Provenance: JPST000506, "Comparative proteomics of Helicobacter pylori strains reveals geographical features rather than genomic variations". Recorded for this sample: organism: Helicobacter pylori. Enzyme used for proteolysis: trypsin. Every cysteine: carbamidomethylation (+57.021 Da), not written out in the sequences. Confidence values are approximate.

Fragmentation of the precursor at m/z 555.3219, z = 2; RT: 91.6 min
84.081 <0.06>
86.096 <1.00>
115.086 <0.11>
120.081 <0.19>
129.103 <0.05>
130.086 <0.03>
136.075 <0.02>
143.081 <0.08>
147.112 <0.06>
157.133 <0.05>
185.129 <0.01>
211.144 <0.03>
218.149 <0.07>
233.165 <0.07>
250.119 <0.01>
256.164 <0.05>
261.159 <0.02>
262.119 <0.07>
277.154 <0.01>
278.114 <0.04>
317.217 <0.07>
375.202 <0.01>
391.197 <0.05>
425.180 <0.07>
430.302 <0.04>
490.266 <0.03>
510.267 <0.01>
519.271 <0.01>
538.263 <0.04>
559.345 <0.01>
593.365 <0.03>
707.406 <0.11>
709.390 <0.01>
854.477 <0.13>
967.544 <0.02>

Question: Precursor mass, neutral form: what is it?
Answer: Taking the proton mass 1.00728 off the m/z and then multiplying by 2 gives 1108.629 Da.

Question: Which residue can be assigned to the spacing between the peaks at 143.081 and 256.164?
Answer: Gap: 113.083 | Match: leucine or isoleucine (L/I) | Residue mass: 113.084

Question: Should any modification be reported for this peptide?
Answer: No, nothing to report.

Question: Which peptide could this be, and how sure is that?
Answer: AAIFNYIVAK
Certainty: 0.99

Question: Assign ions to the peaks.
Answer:
mz,ion
84.08,imm K-NH3
86.10,imm L/I
115.09,a2
120.08,imm F
129.10,y1-H2O
130.09,y1-NH3
136.08,imm Y
143.08,b2
147.11,y1
157.13,internal AI-CO
185.13,internal AI
218.15,y2
233.17,internal IF-CO
250.12,internal NY-CO
256.16,b3
261.16,internal IF
262.12,internal FN
277.15,internal YI
278.11,internal NY
317.22,y3
375.20,internal IFN
391.20,internal NYI
425.18,internal FNY
430.30,y4
490.27,internal NYIV
538.26,internal IFNY
593.37,y5
707.41,y6
854.48,y7

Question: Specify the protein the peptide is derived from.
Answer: GlutamylGlutaminyl-tRNA synthetase (gltX2, O25360, Helicobacter pylori), residues 19 to 28.